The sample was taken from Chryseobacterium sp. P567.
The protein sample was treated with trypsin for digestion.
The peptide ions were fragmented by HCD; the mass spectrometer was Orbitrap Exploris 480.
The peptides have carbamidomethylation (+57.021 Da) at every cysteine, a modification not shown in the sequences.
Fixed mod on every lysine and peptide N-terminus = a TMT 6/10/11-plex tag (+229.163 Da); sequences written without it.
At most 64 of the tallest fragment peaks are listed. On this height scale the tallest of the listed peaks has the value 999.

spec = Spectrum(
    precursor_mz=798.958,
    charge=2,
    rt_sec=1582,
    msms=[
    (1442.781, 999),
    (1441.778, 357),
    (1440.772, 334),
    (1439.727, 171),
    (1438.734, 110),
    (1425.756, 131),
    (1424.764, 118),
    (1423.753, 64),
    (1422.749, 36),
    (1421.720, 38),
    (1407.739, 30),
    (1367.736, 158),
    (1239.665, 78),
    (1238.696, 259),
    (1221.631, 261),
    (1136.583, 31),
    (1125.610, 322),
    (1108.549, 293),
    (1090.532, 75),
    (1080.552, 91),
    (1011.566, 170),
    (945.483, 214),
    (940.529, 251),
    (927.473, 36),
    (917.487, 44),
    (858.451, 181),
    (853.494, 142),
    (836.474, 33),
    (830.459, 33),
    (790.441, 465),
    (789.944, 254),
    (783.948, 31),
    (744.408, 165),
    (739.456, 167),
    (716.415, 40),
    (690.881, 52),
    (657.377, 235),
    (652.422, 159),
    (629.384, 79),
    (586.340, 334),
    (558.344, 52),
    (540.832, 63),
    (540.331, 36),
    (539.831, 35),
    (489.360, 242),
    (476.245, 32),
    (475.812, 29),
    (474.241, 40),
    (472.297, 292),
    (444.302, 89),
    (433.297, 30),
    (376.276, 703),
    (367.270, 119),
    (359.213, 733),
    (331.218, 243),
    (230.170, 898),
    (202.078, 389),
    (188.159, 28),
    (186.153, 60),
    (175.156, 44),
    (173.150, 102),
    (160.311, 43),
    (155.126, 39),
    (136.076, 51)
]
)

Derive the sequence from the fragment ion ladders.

The neutral mass of the precursor (m/z 798.958, 2+) is 1595.901 Da.

We read the y series from the C-terminus, starting from water plus a proton (19.018):
y1 376.276: +357.258 = K(+229.16)
y2 489.360: +113.084 = L/I
y3 652.422: +163.062 = Y
y4 739.456: +87.034 = S
y5 853.494: +114.038 = N
y6 940.529: +87.035 = S
y7 1011.566: +71.037 = A
y8 1125.610: +114.044 = N
y9 1238.696: +113.086 = L/I
End of the y ladder to MH+: 358.21 = E with the terminal +229.16

b-ion series, N-terminus onward, starting at 1.007 (a proton):
b1 359.213: +358.206 = E with the terminal +229.16
b2 472.297: +113.084 = L/I
b3 586.340: +114.043 = N
b4 657.377: +71.037 = A
b5 744.408: +87.031 = S
b6 858.451: +114.043 = N
b7 945.483: +87.032 = S
b8 1108.549: +163.066 = Y
b9 1221.631: +113.082 = L/I
Going from the last b ion to the whole peptide (MH+ minus water): 357.27 = K(+229.16)

Assigned peptide EINASNSYIK, theoretical mass 1595.892 Da. The steps do not tell L from I, so the letters chosen there are not shown by the ladders.

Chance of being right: 90%
Assigned peaks: {"intact tag": 230.170, "b1": 359.213, "y1": 376.276, "prec-NH3^2": 790.441, "b3": 586.340, "y8": 1125.610, "b8": 1108.549, "b2": 472.297, "b9": 1221.631, "y9": 1238.696, "prec-H2O^2": 789.944, "y6": 940.529, "a1": 331.218, "y2": 489.360, "b4": 657.377, "b7": 945.483, "b6": 858.451, "y7": 1011.566, "y4": 739.456, "b5": 744.408, "y3": 652.422, "y5": 853.494, "a8": 1080.552, "a2": 444.302, "a4": 629.384, "b8-H2O": 1090.532, "a3": 558.344, "imm(Y)": 136.076, "a7": 917.487, "a5": 716.415, "b7-H2O": 927.473, "y5-NH3": 836.474, "a6": 830.459}